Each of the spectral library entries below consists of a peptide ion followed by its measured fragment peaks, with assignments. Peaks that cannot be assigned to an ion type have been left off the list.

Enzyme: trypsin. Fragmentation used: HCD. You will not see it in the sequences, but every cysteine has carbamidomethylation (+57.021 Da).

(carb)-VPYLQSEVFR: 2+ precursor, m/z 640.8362
Mz = 115.09, relInt = 78, ann = a1
Mz = 120.08, relInt = 31, ann = imm(F)
Mz = 136.08, relInt = 59, ann = imm(Y)
Mz = 143.08, relInt = 28, ann = b1
Mz = 175.12, relInt = 73, ann = y1
Mz = 233.13, relInt = 521, ann = PY-CO internal
Mz = 240.13, relInt = 47, ann = b2
Mz = 242.15, relInt = 20, ann = LQ internal
Mz = 249.16, relInt = 33, ann = YL-CO internal
Mz = 261.12, relInt = 517, ann = PY internal
Mz = 277.15, relInt = 18, ann = YL internal
Mz = 305.16, relInt = 19, ann = y2-NH3
Mz = 322.19, relInt = 47, ann = y2
Mz = 374.21, relInt = 155, ann = PYL internal
Mz = 403.20, relInt = 18, ann = b3
Mz = 405.21, relInt = 12, ann = YLQ internal
Mz = 421.26, relInt = 75, ann = y3
Mz = 439.74, relInt = 16, ann = y7++
Mz = 502.27, relInt = 67, ann = PYLQ internal
Mz = 521.27, relInt = 13, ann = y8++
Mz = 550.30, relInt = 78, ann = y4
Mz = 560.79, relInt = 21, ann = y9-H2O++
Mz = 561.29, relInt = 26, ann = y9-NH3++
Mz = 569.80, relInt = 728, ann = y9++
Mz = 589.30, relInt = 14, ann = PYLQS internal
Mz = 637.33, relInt = 440, ann = y5
Mz = 718.34, relInt = 15, ann = PYLQSE internal
Mz = 747.38, relInt = 59, ann = y6-H2O
Mz = 748.36, relInt = 77, ann = y6-NH3
Mz = 765.39, relInt = 688, ann = y6
Mz = 860.46, relInt = 16, ann = y7-H2O
Mz = 861.45, relInt = 20, ann = y7-NH3
Mz = 878.47, relInt = 999, ann = y7
Mz = 1024.51, relInt = 30, ann = y8-NH3
Mz = 1041.54, relInt = 538, ann = y8
Mz = 1138.59, relInt = 250, ann = y9
Assignment confidence: 85%

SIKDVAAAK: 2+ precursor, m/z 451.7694
Mz = 129.10, relInt = 749, ann = y1-H2O
Mz = 130.09, relInt = 220, ann = y1-NH3
Mz = 147.11, relInt = 275, ann = y1
Mz = 173.13, relInt = 999, ann = a2
Mz = 183.11, relInt = 45, ann = b2-H2O
Mz = 200.14, relInt = 122, ann = y2-H2O
Mz = 201.12, relInt = 186, ann = b2
Mz = 218.15, relInt = 384, ann = y2
Mz = 242.15, relInt = 192, ann = VAA internal
Mz = 286.14, relInt = 43, ann = DVA internal
Mz = 289.19, relInt = 83, ann = y3
Mz = 343.20, relInt = 200, ann = b7++
Mz = 351.71, relInt = 342, ann = y7++
Mz = 357.18, relInt = 108, ann = DVAA internal
Mz = 360.22, relInt = 130, ann = y4
Mz = 414.23, relInt = 83, ann = KDVA internal
Mz = 444.24, relInt = 48, ann = b4
Mz = 459.29, relInt = 173, ann = y5
Mz = 556.31, relInt = 129, ann = y6-H2O
Mz = 574.32, relInt = 416, ann = y6
Mz = 614.35, relInt = 42, ann = b6
Mz = 685.39, relInt = 62, ann = b7
Mz = 702.41, relInt = 666, ann = y7
Assignment confidence: 99%